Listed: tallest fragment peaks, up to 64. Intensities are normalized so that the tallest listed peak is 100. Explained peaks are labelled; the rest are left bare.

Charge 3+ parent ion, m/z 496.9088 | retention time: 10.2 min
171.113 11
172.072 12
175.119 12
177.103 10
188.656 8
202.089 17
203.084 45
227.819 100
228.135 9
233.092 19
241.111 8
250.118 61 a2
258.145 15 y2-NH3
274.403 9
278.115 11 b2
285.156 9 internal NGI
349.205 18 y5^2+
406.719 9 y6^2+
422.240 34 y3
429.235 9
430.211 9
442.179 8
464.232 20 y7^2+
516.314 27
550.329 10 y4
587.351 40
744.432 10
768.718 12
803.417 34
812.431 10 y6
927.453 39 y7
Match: NYNGIDDFKFQK [0.99]
Matched intensity: 36%
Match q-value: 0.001
Observed mass: 1487.705 Da
Order not shown by the fragments: N1-Y2, N3-I5, F10-K12

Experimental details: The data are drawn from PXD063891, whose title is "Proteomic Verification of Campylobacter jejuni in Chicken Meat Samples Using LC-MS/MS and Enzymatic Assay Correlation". Sampled organism(s): Campylobacter jejuni. Recorded for this sample: material: bacterial colonies isolated from retail chicken meat; medium: selective agar, microaerobic, 37 °C; extract: whole-cell lysate, in-gel trypsin digest. Cleavage enzyme: trypsin. What were the spectra measured on? Orbitrap Exploris 240.